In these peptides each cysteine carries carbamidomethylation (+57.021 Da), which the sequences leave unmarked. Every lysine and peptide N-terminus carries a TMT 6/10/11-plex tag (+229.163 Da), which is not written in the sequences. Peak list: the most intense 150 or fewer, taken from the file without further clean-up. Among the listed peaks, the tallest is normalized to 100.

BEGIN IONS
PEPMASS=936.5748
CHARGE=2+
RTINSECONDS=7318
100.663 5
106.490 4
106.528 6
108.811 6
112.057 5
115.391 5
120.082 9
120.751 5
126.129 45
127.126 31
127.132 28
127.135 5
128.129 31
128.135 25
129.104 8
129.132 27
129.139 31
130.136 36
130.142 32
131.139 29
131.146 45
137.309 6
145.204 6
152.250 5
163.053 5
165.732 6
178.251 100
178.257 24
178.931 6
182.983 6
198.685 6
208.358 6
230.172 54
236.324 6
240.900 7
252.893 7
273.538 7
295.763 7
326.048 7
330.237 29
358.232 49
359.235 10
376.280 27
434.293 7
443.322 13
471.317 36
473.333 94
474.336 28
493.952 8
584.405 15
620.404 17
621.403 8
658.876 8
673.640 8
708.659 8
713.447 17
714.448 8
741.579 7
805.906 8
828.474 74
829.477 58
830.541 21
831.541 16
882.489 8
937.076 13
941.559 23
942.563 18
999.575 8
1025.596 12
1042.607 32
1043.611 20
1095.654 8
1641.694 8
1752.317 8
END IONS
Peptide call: QLLEDLTPLFPK
Probability correct: 0.99
Next best: n/a
Mods: only the fixed ones
Chemical formula: C83[13C]8H148N16[15N]2O23
Error: +9.4 ppm
Explained intensity: 73%
Bond coverage: 10 of 11
Protein match: Site-specific DNA-methyltransferase (adenine-specific) (Dhaf_0179, B8FZG4)
Position in protein: 19-30
Organism: Desulfitobacterium hafniense
Observed mass: 1871.135 Da
Order not fixed by the main ion series: P8-L9
Identified fragments: 120.082 imm(F), 126.129 tag reporter, 127.126 tag reporter, 127.132 tag reporter, 127.135 tag reporter, 128.129 tag reporter, 128.135 tag reporter, 129.132 tag reporter, 129.139 tag reporter, 130.136 tag reporter, 130.142 tag reporter, 131.139 tag reporter, 131.146 tag reporter, 230.172 tag ion, 330.237 a1, 358.232 b1, 359.235 b1 M+1, 376.280 y1, 443.322 a2, 471.317 b2, 473.333 y2, 474.336 y2 M+1, 584.405 b3, 620.404 y3, 621.403 y3 M+1, 713.447 b4, 714.448 b4 M+1, 828.474 b5, 829.477 b5 M+1, 830.541 y5, 831.541 y5 M+1, 941.559 b6, 942.563 b6 M+1, 1042.607 b7, 1043.611 b7 M+1

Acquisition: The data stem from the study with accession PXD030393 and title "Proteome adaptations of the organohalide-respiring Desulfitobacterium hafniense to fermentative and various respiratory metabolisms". The sample was obtained from Desulfitobacterium hafniense DCB-2. Sample conditions: strain: DCB-2; material: cells; extract: OFF-Gel peptide fraction; fraction: 02. Digestion protease: trypsin. Acquired on Orbitrap Fusion Lumos with HCD.